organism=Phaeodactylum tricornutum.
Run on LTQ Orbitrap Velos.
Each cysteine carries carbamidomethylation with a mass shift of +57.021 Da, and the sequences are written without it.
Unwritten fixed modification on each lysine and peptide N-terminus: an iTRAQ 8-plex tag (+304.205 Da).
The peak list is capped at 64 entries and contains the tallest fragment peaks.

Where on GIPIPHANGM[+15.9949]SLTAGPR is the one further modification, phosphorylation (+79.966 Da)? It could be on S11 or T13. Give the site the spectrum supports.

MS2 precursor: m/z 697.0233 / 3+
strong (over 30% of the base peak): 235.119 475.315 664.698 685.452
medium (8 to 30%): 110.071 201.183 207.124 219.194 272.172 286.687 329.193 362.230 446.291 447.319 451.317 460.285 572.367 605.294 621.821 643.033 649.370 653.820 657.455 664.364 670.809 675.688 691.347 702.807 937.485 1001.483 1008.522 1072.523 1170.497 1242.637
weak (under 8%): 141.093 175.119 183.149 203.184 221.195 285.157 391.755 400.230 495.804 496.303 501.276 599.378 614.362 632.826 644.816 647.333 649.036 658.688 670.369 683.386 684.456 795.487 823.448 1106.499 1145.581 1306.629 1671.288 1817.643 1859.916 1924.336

y(5) at 501.276 and y(6) at 614.362 can be matched with the modification on S11, but not with it on T13. The site turns out to be S11: GIPIPHANGM[+15.9949]S[+79.9663]LTAGPR.

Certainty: very strong, 99%
Annotated peaks:
110.071	imm(H)
175.119	y(1)
207.124	int PH-CO
235.119	int PH
272.172	y(2)
329.193	y(3)
362.230	b(1)
400.230	y(4)
447.319	a(2)
460.285	b(6)(2+)
475.315	b(2)
495.804	b(7)(2+)
496.303	b(7)(2+) isotope
501.276	y(5)
572.367	b(3)
605.294	y(12)-H3PO4(2+)
614.362	y(6)
653.820	y(13)-H3PO4(2+)
657.455	a(4)
664.364	p-H3PO4(3+)
664.698	p-H3PO4(3+) isotope
670.809	y(13)-CH4SO(2+)
675.688	p-CH4SO(3+)
683.386	y(7)-H3PO4
685.452	b(4)
691.347	p-NH3(3+)
702.807	y(13)(2+)
1001.483	y(10)-H3PO4
1072.523	y(11)-H3PO4
1106.499	y(11)-CH4SO
1170.497	y(11)
1306.629	y(13)-H3PO4